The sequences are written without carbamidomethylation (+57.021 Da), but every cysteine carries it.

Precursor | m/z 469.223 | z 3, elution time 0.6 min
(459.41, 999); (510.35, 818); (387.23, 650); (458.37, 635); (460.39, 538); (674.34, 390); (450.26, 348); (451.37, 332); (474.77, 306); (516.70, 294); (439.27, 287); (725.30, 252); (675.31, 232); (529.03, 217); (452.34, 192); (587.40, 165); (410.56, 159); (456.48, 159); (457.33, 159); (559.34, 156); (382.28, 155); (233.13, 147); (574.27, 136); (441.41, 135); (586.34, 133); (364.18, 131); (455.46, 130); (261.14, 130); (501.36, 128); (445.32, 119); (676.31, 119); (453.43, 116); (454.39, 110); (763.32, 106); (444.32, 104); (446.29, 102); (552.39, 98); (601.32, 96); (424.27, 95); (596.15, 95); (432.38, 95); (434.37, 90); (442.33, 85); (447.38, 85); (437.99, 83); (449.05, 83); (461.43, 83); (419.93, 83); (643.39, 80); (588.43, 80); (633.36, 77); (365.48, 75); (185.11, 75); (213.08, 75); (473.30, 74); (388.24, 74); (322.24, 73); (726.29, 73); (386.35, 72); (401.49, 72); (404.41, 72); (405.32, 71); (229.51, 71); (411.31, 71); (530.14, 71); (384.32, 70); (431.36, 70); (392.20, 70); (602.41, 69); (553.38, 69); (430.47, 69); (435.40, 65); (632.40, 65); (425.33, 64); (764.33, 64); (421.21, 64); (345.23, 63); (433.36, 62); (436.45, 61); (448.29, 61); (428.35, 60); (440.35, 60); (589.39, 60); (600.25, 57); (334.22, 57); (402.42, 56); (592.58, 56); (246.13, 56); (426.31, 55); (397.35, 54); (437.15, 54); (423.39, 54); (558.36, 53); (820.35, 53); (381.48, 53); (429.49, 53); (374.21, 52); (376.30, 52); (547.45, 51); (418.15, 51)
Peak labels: 387.23 (y3); 458.37 (y4); 586.34 (y6); 643.39 (y7); 450.26 (y13+++); 345.23 (b3); 763.32 (b7); 382.28 (b7++); 820.35 (b8); 474.77 (b10++); 510.35 (b11++); 424.27 (b4-H2O); 439.27 (y9++ or b9++); 501.36 (b11-H2O++ or a5); 388.24 (y3 isotope); 764.33 (b7 isotope)
Best candidate: GMRPSFSGGAAPDR
Estimated probability: 99%
Chemical formula: C58H92N20O19S | Matched intensity: 29% | Bond coverage: 6 of 13 | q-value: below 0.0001 | Order taken from the database: M2-R3, P4-S7, G9-A10, P12-R14

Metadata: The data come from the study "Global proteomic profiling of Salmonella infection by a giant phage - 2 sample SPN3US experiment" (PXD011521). Protease for the digest: trypsin. Recorded on LTQ Orbitrap Velos. The fragment scans are low resolution (about ±0.5 m/z).